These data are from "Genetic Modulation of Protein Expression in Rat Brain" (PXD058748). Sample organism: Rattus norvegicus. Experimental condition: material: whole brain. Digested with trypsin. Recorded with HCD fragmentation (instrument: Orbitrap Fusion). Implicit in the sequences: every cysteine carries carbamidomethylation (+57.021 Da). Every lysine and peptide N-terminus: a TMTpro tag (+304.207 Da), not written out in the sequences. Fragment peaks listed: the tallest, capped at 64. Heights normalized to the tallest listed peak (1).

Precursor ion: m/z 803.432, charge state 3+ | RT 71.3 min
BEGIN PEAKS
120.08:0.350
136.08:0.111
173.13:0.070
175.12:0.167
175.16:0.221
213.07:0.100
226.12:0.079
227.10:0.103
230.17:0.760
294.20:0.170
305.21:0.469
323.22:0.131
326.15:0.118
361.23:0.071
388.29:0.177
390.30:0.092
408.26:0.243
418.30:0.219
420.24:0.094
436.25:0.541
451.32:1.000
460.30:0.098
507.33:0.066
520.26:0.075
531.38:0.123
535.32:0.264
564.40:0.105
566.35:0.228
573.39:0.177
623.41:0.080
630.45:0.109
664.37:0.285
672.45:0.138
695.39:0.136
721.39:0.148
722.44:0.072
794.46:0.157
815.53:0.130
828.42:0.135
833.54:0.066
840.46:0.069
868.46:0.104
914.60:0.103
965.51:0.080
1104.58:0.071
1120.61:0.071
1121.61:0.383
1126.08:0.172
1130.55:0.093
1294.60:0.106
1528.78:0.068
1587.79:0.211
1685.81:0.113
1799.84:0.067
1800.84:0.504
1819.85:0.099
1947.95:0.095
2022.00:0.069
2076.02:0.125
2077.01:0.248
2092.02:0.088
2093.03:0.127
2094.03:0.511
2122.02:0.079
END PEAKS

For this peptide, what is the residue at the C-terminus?
Lysine (K).

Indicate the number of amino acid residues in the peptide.
Its length is 16 residues.

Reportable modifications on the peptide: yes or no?
No, none to report.

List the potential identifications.
MVEGFFDRGASIVEDK
Estimated confidence: very strong, 99%

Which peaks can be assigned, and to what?
F immonium 120.08
intact tag 305.21
a1 408.26
b1 436.25
y1 451.32
a2 507.33
b2 535.32
y2 566.35
b3 664.37
y3 695.39
b4 721.39
y4 794.46
a5 840.46
b5 868.46
b7 1130.55

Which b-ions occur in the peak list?
b1, b2, b3, b4, b5 and b7.

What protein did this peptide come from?
Glutamate dehydrogenase 1, mitochondrial (Glud1, P10860), residues 69 to 84.

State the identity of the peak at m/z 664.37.
The peak at m/z 664.37 is b3: the first 3 residues (MVE), charge 1+.

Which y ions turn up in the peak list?
y1, y2, y3 and y4.